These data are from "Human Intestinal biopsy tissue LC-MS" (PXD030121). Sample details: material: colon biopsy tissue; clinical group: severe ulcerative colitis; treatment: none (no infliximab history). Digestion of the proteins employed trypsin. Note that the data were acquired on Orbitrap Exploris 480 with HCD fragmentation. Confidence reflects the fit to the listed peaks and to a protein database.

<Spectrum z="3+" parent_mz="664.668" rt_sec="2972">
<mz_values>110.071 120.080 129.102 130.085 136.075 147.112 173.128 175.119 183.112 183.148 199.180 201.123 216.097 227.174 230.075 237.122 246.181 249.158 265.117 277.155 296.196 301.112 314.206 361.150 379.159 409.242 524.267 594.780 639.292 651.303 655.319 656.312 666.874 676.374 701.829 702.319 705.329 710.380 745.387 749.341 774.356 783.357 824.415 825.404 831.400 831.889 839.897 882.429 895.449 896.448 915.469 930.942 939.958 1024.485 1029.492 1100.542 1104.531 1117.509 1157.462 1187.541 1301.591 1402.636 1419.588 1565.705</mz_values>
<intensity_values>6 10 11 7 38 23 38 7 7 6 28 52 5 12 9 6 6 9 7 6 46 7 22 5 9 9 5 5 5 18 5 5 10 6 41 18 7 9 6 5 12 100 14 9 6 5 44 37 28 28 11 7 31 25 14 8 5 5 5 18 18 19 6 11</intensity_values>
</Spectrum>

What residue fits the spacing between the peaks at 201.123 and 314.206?
The gap equals 113.083 and corresponds to leucine or isoleucine (L/I), which has a residue mass of 113.084.

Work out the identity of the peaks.
783.36	y13 2+
201.12	b2
296.20	b3-H2O
839.90	y14 2+
701.83	y12 2+
136.08	imm Y
173.13	a2
939.96	y16 2+
896.45	y15 2+
199.18	int(LI-CO)
895.45	y8
1024.49	y9
147.11	y1
314.21	b3
1402.64	y12
651.30	y11 2+
1301.59	y11
1187.54	y10
824.42	y7
774.36	y13-H2O 2+
227.17	int(LI)
129.10	y1-H2O
1565.71	y13
379.16	int(YTN)
249.16	int(IY-CO)
409.24	y3
130.09	y1-NH3
183.11	b2-H2O
265.12	int(YT)
930.94	y16-H2O 2+
277.16	int(IY)
246.18	y2
831.40	y14-NH3 2+
237.12	int(YT-CO)
639.29	y5
361.15	int(YTN-H2O)
524.27	y4
216.10	int(TN)

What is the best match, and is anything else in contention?
#1 ISLIYTNYEAGKDDYVK: 0.99

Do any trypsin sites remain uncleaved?
1: after K12.

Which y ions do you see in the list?
y1, y2, y3, y4, y5, y7, y8, y9, y10, y11, y12, y13, y14, y15 and y16.